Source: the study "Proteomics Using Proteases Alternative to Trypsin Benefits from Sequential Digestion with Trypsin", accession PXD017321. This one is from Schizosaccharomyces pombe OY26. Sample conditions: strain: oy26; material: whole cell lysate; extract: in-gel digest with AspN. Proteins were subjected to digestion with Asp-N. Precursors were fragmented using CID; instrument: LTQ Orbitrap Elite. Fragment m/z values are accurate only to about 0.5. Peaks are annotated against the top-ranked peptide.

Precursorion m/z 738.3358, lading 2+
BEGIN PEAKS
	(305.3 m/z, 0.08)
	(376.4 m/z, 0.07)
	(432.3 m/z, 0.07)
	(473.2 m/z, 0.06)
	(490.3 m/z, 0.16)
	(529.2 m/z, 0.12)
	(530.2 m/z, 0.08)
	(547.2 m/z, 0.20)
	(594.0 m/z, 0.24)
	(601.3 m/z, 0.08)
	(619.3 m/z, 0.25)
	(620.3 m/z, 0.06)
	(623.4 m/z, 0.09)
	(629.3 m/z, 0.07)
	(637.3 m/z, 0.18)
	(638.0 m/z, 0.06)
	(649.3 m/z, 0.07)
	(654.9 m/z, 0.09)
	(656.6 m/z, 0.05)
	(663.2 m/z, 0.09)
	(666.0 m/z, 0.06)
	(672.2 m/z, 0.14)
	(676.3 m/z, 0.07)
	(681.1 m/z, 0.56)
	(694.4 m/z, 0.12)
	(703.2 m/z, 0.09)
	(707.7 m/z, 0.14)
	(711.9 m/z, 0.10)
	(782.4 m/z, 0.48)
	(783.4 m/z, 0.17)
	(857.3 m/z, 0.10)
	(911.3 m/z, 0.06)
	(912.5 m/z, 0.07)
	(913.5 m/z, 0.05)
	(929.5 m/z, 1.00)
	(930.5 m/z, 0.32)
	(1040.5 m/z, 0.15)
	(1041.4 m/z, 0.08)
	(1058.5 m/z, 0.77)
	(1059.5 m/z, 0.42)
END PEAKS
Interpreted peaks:
y3 305.3
y4 376.4
y5 490.3
y6 619.3
y7 782.4
y8 929.5
y9 1058.5
y10(2+) 594.0
y11(2+) 637.3
y12(2+) 681.1
b5 547.2
b6 694.4
b7 857.3
y5-17 473.2
y6-18 601.3
y8-18 911.3
y8-17 912.5
y9-18 1040.5
b5-18 529.2
b6-18 676.3
y6 isotope 620.3
y7 isotope 783.4
y8 isotope 930.5
y9 isotope 1059.5
Sequence: DSSKEFYENAGTK
Est. probability: 99%
Modifications: none; Molecular formula: C63H94N16O25; Precursor error: -0.4 ppm; Explained intensity: 81%; Cleavages seen: 10 of 12; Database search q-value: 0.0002; Taxon: Schizosaccharomyces pombe; Neutral mass: 1474.657 Da; Order not shown by the fragments: G11-K13